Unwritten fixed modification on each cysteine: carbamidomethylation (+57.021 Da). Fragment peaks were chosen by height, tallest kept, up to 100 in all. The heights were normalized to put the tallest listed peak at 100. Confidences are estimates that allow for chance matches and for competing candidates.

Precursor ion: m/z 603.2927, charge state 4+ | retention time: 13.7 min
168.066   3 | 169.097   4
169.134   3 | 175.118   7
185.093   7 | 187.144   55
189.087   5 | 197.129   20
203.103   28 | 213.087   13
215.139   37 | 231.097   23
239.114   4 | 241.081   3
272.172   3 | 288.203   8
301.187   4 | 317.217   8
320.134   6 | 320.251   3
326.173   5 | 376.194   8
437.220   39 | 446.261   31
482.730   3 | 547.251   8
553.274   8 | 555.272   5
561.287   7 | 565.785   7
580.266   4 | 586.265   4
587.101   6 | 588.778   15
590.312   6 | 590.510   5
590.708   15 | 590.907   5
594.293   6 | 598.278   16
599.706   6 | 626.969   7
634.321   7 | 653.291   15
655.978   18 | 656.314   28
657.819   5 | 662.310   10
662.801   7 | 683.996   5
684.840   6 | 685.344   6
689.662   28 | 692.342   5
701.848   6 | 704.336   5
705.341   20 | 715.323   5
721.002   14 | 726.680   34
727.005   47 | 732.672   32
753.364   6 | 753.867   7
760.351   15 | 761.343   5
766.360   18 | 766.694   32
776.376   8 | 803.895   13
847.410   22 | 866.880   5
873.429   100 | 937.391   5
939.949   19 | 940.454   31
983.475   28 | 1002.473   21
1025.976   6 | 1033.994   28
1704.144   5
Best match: LTQ(deam)TSGQSTHTHKEPASGDEGIK
Match probability: 0.98
Mods: deamidation on Q3 | Theoretical neutral mass: 2409.1408 Da | Mass error: +0.4 ppm | Matched intensity: 69% | Protein: Proliferation marker protein Ki-67 (MKI67, P46013) | Precursor neutral mass: 2409.142 Da
Fragment ions:
internal-PA 169.097
a2 187.144
internal-TS 189.087
b2-H2O 197.129
internal-TQ(deam)-CO 203.103
internal-TQ(deam)-H2O 213.087
b2 215.139
internal-TQ(deam) 231.097
internal-TH 239.114
y3 317.217
b3-H2O 326.173
y9++ 437.220
y4 446.261
y5 561.287
y11++ 565.785
y18+++ 626.969
y12++ 634.321
y19+++ 655.978
y19+++ M+1 656.314
y13++ 684.840
y13++ M+1 685.344
y20+++ 689.662
y7 705.341
y21+++ 732.672
y14++ 753.364
y14++ M+1 753.867
b14-H2O++ 760.351
y22+++ 766.360
y22+++ M+1 766.694
y8 776.376
y15++ 803.895
y16++ 847.410
y9 873.429
y18++ 939.949
y18++ M+1 940.454
y19++ 983.475
y10 1002.473
y20++ 1033.994

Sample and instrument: The sample is from Homo sapiens. Conditions of this sample: method: label-free. Protease used: trypsin. Fragmentation was done with HCD.